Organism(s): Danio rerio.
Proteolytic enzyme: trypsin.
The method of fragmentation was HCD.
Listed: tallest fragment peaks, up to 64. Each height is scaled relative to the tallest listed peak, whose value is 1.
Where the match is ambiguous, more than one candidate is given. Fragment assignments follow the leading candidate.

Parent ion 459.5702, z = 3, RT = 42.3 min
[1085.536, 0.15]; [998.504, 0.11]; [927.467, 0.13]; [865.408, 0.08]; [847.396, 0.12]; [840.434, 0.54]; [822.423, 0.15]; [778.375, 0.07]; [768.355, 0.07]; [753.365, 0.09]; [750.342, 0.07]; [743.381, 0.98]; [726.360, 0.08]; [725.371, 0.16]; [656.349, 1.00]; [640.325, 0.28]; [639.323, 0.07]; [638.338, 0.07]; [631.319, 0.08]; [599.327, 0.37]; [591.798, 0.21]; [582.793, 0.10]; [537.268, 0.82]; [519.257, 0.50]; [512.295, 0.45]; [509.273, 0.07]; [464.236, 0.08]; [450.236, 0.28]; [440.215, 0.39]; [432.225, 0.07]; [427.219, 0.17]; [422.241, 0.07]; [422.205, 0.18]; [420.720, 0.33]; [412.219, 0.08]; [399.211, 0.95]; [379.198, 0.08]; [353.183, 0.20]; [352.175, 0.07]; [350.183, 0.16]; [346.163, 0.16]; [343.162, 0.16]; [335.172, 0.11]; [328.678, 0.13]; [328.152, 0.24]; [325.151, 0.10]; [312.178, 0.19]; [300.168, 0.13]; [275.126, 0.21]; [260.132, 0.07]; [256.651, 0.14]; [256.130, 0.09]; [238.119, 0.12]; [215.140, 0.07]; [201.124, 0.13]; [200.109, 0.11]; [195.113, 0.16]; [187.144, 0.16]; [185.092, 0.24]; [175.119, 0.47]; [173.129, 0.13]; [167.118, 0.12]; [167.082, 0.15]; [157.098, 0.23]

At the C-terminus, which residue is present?
Arginine, symbol R.

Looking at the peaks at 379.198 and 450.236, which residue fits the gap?
For a gap of 71.038, the match is alanine (A), with residue mass 71.037.

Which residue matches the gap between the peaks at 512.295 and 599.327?
Gap of 87.032 observed, consistent with residue mass 87.032 for serine (S).

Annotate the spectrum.
| m/z | ion |
|---|---|
| 157.098 | PS-CO internal |
| 167.082 | PS-H2O internal |
| 167.118 | a2 |
| 173.129 | SL-CO internal |
| 175.119 | y1 |
| 185.092 | PS internal |
| 195.113 | b2 |
| 200.109 | y3^2 |
| 201.124 | SL internal |
| 238.119 | PSA-H2O internal |
| 256.130 | PSA internal |
| 256.651 | y4^2 |
| 300.168 | y5^2 |
| 312.178 | y2 |
| 328.678 | y6^2 |
| 343.162 | PSAS internal |
| 353.183 | PPSA internal |
| 379.198 | b4 |
| 399.211 | y3 |
| 420.720 | y8^2 |
| 422.241 | a5 |
| 427.219 | y13^3 |
| 432.225 | b5-H2O |
| 440.215 | PPSAS internal |
| 450.236 | b5 |
| 464.236 | y9^2 |
| 509.273 | a6 |
| 512.295 | y4 |
| 519.257 | b6-H2O |
| 537.268 | b6 |
| 582.793 | y12-H2O^2 |
| 591.798 | y12^2 |
| 599.327 | y5 |
| 631.319 | y13-H2O^2 |
| 638.338 | y6-H2O |
| 639.323 | y6-NH3 |
| 640.325 | y13^2 |
| 656.349 | y6 |
| 725.371 | y7-H2O |
| 726.360 | y7-NH3 |
| 743.381 | y7 |
| 778.375 | b9 |
| 822.423 | y8-H2O |
| 840.434 | y8 |
| 847.396 | b10-H2O |
| 865.408 | b10 |
| 927.467 | y9 |
| 998.504 | y10 |
| 1085.536 | y11 |

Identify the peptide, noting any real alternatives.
{"PPPSASPSGSLSHR": "99%"}